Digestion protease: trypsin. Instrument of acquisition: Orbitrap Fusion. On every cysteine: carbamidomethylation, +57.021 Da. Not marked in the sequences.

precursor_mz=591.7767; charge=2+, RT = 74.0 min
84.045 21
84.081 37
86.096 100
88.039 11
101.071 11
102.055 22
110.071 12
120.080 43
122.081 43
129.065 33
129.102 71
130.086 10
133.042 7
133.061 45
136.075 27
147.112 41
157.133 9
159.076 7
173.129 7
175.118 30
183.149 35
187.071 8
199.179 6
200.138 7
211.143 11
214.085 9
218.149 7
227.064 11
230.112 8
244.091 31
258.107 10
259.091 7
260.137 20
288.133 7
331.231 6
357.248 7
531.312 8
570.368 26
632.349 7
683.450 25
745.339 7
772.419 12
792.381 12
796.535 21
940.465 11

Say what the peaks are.
147.112: y1 | 218.149: y2 | 331.231: y3 | 531.312: y5 | 632.349: y6 | 792.381: y7 | 244.091: b2 | 129.102: y1-H2O | 130.086: y1-NH3 | 200.138: y2-H2O | 227.064: b2-NH3 | 88.039: a1 | 84.045: immonium E-H2O | 84.081: immonium K-NH3 | 86.096: immonium L/I | 101.071: immonium Q | 102.055: immonium E | 120.080: immonium F | 133.042: immonium C(cam)

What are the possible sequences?
DQFCTAELAK
Conf.: 99%

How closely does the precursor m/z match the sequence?
theoretical_mz=591.7766; error=+0.1 ppm.

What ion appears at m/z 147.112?
mz=147.112; ion=y1; description=the last residue (K), charge 1+